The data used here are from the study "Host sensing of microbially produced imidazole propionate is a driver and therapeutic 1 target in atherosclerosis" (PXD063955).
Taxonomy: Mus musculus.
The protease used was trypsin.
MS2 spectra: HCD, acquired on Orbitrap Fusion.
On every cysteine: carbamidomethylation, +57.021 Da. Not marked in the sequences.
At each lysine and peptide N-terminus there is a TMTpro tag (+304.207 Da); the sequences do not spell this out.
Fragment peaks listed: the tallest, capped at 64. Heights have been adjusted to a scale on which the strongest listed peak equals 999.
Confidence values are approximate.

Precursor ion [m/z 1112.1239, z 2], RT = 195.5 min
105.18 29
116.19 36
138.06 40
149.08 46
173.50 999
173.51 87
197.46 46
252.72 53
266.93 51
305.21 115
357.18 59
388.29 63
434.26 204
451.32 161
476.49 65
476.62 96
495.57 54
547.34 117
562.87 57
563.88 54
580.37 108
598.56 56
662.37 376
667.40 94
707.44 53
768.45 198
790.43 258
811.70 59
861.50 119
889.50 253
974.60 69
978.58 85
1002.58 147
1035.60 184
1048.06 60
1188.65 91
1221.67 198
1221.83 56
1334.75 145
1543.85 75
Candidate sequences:
1. EIDQVLGEGPITSEK (confidence 0.99)
Mods: only the fixed ones; Calculated mass: 2222.2291 Da; Intensity explained: 57%; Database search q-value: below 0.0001; Source protein: Cytochrome P450 20A1 (Cyp20a1, Q8BKE6); Protein positions: 305-319; Protein's organism: Mus musculus; Precursor neutral mass: 2222.233 Da; Order not fixed by the main ion series: G7-E8, P10-I11
Interpreted peaks:
105.18 29 none
116.19 36 none
138.06 40 none
149.08 46 none
173.50 999 none
173.51 87 none
197.46 46 none
252.72 53 none
266.93 51 none
305.21 115 whole tag
357.18 59 internal-IDQ
388.29 63 none
434.26 204 b1
451.32 161 y1
476.49 65 none
476.62 96 none
495.57 54 none
547.34 117 b2
562.87 57 none
563.88 54 none
580.37 108 y2
598.56 56 none
662.37 376 b3
667.40 94 y3
707.44 53 none
768.45 198 y4
790.43 258 b4
811.70 59 none
861.50 119 a5
889.50 253 b5
974.60 69 none
978.58 85 y6
1002.58 147 b6
1035.60 184 y7
1048.06 60 none
1188.65 91 b8
1221.67 198 y9
1221.83 56 none
1334.75 145 y10
1543.85 75 none